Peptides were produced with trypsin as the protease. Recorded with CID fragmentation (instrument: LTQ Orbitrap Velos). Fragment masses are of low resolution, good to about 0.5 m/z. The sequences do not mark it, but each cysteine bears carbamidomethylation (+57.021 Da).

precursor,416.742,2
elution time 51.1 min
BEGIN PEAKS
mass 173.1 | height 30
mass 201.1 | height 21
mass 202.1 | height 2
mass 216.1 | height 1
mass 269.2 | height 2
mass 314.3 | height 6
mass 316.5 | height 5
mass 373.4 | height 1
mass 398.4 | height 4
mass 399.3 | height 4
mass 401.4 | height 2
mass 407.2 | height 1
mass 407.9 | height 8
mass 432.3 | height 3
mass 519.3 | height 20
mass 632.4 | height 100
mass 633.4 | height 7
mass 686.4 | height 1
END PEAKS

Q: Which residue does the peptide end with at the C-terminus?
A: Lysine (K).

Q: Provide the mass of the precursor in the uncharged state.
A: A neutral mass of 831.469 Da follows from (m/z − 1.00728) × 2.

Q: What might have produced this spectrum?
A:
  SLLSGVEK [almost certain, 99%]

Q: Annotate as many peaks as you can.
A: y4 at 432.3, y5 at 519.3, y6 at 632.4, b2 at 201.1, b3 at 314.3, b4 at 401.4, b7 at 686.4, a2 at 173.1, precursor-H2O 2+ at 407.9, y6 iso1 at 633.4